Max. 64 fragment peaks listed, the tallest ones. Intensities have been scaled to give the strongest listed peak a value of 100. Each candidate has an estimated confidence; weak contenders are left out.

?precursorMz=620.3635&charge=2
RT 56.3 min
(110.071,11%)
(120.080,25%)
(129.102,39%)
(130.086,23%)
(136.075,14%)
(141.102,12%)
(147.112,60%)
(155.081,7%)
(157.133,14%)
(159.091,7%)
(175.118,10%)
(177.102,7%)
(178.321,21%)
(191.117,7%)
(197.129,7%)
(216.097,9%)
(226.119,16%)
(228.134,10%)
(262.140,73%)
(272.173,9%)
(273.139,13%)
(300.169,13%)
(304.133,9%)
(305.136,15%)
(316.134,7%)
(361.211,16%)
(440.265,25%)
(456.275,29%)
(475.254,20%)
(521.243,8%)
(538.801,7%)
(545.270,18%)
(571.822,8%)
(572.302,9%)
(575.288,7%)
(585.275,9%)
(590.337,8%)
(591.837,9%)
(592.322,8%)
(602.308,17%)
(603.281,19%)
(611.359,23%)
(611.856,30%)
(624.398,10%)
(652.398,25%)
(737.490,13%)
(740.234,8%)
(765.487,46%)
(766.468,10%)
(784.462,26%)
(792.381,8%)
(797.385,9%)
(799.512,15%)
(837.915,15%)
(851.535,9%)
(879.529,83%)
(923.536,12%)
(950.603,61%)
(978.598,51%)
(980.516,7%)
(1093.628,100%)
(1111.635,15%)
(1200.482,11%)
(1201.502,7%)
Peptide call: LWRPVINVDK (confidence 99%)
Calculated monoisotopic mass: 1238.7135 Da; Precursor error: -0.9 ppm; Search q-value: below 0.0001; Precursor neutral mass: 1238.712 Da; Peptide ends: one end was not made by the enzyme; Residues whose order the peaks leave open: L1-W2, P4-V5
Explained peaks:
129.102 y1-H2O
130.086 y1-NH3
147.112 y1
159.091 immonium W
197.129 int PV
228.134 int IN
262.140 y2
272.173 a2
300.169 b2
361.211 y3
440.265 b7^2
456.275 b3
475.254 y4
538.801 b9-NH3^2
611.359 precursor-H2O^2
611.856 precursor-NH3^2
652.398 b5
737.490 a6
765.487 b6
784.462 y7
851.535 a7
879.529 b7
923.536 y8-NH3
950.603 a8
978.598 b8
1093.628 b9

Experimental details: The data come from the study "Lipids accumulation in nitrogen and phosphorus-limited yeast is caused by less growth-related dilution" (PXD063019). The study's record names Yarrowia lipolytica and Rhodotorula toruloides. Sample details: strain: IFO0880; material: cells; method: label-free data-dependent acquisition, Orbitrap Fusion Lumos. Proteins were subjected to digestion with trypsin. Frag. method: HCD.